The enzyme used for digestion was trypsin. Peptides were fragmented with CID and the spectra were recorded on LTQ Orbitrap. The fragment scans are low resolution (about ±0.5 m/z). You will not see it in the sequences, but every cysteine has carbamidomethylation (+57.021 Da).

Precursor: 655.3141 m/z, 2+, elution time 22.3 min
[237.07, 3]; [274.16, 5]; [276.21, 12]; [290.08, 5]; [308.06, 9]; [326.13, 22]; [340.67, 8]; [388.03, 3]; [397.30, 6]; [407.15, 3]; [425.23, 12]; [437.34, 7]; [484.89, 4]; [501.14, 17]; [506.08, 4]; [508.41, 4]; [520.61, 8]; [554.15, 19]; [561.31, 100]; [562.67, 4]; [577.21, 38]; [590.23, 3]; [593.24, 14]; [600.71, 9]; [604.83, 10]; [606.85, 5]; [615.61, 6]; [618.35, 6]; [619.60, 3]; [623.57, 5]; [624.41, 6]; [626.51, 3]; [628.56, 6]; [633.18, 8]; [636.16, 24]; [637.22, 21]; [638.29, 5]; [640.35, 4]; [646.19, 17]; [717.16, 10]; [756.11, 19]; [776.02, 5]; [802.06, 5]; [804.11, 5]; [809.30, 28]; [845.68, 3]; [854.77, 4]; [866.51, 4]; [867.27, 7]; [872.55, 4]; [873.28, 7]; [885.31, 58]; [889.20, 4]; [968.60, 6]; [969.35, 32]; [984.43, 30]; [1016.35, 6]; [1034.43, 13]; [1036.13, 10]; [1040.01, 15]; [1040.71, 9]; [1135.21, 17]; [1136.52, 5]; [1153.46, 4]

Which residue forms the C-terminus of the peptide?
Arginine, i.e. R.

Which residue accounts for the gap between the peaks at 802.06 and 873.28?
The distance between the peaks is 71.22, which fits the residue mass of alanine (A), 71.04.

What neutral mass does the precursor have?
(m/z − 1.00728) × 2 = 1308.614 Da.

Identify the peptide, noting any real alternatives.
  GVIACGEDAYVR (near certain, 99%)

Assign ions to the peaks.
577.21 y10²⁺ | 969.35 y8 | 809.30 y7 | 501.14 b5 | 646.19 precursor-H2O²⁺ | 1036.13 b10 | 520.61 y9²⁺ | 437.34 y3 | 873.28 b9 | 1136.52 y10-NH3 | 274.16 y2 | 802.06 b8 | 1153.46 y10

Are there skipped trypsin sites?
No site was missed.

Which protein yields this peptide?
UDP-N-acetylmuramate--L-alanine ligase (murC, A0A2T5IQU9), residues 202 to 213.

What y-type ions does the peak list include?
y2, y3, y7, y8, y9 and y10.